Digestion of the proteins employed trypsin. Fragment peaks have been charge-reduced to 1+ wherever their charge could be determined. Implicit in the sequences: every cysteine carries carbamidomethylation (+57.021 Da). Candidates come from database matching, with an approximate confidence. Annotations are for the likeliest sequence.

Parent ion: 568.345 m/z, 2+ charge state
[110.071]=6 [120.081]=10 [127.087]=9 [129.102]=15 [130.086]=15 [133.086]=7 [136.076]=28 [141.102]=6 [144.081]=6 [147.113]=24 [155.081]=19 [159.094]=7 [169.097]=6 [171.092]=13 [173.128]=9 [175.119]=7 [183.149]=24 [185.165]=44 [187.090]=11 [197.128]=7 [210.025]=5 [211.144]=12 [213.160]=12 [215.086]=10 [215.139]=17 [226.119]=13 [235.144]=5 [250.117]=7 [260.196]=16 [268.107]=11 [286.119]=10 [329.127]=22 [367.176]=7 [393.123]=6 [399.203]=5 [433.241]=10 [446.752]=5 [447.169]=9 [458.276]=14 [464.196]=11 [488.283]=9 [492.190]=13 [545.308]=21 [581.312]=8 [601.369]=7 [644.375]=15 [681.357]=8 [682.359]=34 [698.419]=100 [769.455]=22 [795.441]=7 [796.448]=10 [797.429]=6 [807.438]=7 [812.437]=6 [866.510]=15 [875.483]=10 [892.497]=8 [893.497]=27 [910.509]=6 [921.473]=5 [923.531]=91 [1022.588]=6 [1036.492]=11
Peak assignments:
175.119,y1
488.283,y4
601.369,y5
698.419,y6
769.455,y7
866.510,y8
923.531,y9
213.160,b2
185.165,a2
226.119,int. GPA
Best hit: LVGPAPLALER
P(correct): 99%
PTMs: none; Molecular formula: C52H90N14O14; Calculated mass: 1134.6761 Da; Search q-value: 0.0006; Observed mass: 1134.675 Da; Residues the ladder does not order: L1-V2, A8-E10